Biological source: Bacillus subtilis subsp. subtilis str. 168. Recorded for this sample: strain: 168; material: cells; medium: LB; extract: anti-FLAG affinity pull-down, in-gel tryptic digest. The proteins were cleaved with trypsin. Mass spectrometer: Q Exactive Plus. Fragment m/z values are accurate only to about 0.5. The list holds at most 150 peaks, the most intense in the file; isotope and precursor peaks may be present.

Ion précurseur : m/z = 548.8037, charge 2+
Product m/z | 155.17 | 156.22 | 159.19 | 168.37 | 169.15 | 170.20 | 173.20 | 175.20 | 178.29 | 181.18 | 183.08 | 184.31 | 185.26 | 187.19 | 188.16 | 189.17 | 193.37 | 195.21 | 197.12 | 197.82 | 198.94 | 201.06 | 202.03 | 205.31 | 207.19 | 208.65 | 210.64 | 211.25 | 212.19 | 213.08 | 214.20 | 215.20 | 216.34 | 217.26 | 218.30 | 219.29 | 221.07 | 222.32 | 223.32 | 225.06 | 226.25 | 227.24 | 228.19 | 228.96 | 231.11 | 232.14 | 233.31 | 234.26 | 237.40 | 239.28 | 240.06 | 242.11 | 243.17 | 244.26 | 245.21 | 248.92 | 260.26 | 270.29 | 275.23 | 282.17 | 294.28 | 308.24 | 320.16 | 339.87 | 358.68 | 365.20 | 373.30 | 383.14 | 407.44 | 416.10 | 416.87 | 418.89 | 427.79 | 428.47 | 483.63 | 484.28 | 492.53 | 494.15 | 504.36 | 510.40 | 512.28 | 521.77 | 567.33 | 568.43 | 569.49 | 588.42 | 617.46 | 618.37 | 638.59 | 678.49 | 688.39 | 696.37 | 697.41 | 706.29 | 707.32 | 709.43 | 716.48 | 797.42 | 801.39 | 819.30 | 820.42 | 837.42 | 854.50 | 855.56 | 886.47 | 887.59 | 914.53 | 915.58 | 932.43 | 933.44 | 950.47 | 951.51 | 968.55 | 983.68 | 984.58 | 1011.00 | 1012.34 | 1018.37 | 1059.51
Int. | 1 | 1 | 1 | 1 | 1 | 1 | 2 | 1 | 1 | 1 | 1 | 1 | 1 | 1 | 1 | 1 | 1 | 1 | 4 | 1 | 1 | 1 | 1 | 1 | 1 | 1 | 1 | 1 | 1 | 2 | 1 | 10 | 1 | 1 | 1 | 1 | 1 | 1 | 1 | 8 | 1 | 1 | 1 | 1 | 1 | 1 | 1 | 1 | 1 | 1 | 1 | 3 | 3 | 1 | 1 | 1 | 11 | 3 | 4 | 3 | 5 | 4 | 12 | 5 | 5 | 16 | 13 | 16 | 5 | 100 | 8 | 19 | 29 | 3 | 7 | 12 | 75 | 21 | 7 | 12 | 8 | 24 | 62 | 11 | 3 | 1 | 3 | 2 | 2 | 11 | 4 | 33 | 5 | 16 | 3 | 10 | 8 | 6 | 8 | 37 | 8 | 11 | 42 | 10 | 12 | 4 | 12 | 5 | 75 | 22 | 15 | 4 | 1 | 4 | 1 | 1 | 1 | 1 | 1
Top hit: ELGTEGHLIK - 0.99
Modified residues: none
Error: +0.4 ppm
Intensity explained: 50%
Backbone bonds with an ion: 9 of 9
From protein: DNA integrity scanning protein DisA (disA, P37573)
Protein positions: 214-223
Neutral mass: 1095.593 Da
Order not fixed by the main ion series: none
Ions assigned:
- y2, 260.26
- y3, 373.30
- y4, 510.40
- y5, 567.33
- y6, 696.37
- y7, 797.42
- y8, 854.50
- y8^2, 427.79
- y9^2, 484.28
- b8, 837.42
- b9, 950.47
- y2-18, 242.11
- y6-18, 678.49
- y8-18^2, 418.89
- b2-18, 225.06
- b3-18, 282.17
- b4-18, 383.14
- b5-18, 512.28
- b7-18, 706.29
- b9-18, 932.43
- a2, 215.20
- y5 13C, 568.43
- y6 13C, 697.41
- y8 13C, 855.56
- b9-18 13C, 933.44
- b9 13C, 951.51